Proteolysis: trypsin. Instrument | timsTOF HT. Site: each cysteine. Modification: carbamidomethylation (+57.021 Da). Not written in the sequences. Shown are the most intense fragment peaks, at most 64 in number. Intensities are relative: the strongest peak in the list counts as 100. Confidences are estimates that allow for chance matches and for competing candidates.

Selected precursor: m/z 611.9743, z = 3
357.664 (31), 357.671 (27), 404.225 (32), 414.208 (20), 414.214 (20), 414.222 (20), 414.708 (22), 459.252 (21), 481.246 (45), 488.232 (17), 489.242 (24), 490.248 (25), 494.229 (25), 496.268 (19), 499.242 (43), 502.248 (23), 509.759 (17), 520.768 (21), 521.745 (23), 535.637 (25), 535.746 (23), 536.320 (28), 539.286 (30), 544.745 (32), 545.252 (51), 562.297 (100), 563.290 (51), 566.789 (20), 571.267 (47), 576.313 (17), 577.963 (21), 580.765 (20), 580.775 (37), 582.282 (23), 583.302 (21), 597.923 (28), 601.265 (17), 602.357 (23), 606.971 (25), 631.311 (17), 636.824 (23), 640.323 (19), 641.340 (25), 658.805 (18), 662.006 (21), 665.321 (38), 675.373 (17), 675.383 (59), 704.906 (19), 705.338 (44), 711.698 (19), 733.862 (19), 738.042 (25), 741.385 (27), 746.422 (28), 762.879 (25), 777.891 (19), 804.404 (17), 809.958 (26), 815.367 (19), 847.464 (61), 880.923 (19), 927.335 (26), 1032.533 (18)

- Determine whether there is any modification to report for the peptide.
  No, none.

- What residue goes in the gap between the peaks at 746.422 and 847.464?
  The spacing of 101.042 matches threonine (T), whose residue mass is 101.048.

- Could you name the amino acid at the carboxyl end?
  Arginine, i.e. R.

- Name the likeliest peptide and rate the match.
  {"AAHAHPELCTAIGTQTR": 0.99}

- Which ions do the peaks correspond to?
  b7^2 357.671
y3 404.225
b8^2 414.214
b5 488.232
b9^2 494.229
b10-H2O^2 535.746
b10^2 544.745
y5 562.297
b11-H2O^2 571.267
PELCT internal 601.265
b12^2 636.824
b13^2 665.321
y6 675.383
y13-NH3^2 733.862
y7 746.422
y14^2 777.891
y8 847.464